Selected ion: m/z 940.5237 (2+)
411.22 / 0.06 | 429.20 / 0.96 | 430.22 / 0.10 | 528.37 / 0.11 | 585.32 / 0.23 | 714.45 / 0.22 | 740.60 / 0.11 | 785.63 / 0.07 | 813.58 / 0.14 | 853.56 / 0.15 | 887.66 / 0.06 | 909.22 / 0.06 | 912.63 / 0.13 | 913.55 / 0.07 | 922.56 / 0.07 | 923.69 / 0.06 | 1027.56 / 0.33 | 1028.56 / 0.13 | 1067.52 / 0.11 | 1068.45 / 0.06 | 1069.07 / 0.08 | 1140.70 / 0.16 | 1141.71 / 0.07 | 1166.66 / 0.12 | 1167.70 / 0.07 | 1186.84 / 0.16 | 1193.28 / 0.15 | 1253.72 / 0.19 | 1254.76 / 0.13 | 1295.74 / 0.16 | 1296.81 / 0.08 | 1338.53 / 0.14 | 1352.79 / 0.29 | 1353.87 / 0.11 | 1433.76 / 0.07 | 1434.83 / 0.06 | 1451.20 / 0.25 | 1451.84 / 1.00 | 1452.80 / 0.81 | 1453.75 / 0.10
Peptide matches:
1) ELADVVLLDVVEGVPQGK | 0.50
2) ELADVVLIDVVEGVPQGK | 0.50
Peaks accounted for, taking the likeliest candidate:
411.22 / 0.06 (b4-H2O) | 429.20 / 0.96 (b4 or y4) | 430.22 / 0.10 (none) | 528.37 / 0.11 (y5 or b5) | 585.32 / 0.23 (y6) | 714.45 / 0.22 (y7) | 740.60 / 0.11 (b7) | 785.63 / 0.07 (none) | 813.58 / 0.14 (y8) | 853.56 / 0.15 (b8) | 887.66 / 0.06 (none) | 909.22 / 0.06 (none) | 912.63 / 0.13 (y9) | 913.55 / 0.07 (y9 isotope) | 922.56 / 0.07 (none) | 923.69 / 0.06 (none) | 1027.56 / 0.33 (y10) | 1028.56 / 0.13 (y10 isotope) | 1067.52 / 0.11 (b10) | 1068.45 / 0.06 (b10 isotope) | 1069.07 / 0.08 (none) | 1140.70 / 0.16 (y11) | 1141.71 / 0.07 (y11 isotope) | 1166.66 / 0.12 (b11) | 1167.70 / 0.07 (b11 isotope) | 1186.84 / 0.16 (none) | 1193.28 / 0.15 (none) | 1253.72 / 0.19 (y12) | 1254.76 / 0.13 (y12 isotope) | 1295.74 / 0.16 (b12) | 1296.81 / 0.08 (b12 isotope) | 1338.53 / 0.14 (none) | 1352.79 / 0.29 (y13 or b13) | 1353.87 / 0.11 (none) | 1433.76 / 0.07 (none) | 1434.83 / 0.06 (none) | 1451.20 / 0.25 (none) | 1451.84 / 1.00 (y14) | 1452.80 / 0.81 (y14 isotope) | 1453.75 / 0.10 (none)

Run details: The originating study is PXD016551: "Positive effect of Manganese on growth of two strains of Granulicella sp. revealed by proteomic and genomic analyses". The origin of the sample is Granulicella sp. The sample: strain: 5B5; genome: CP046444; material: cells (cytosolic protein extract); time: day 4 of growth; medium: PSYL5 medium. Digestion: trypsin. Measured on LTQ Orbitrap Velos (CID). Low-resolution MS/MS; allow 0.5 m/z on fragment masses.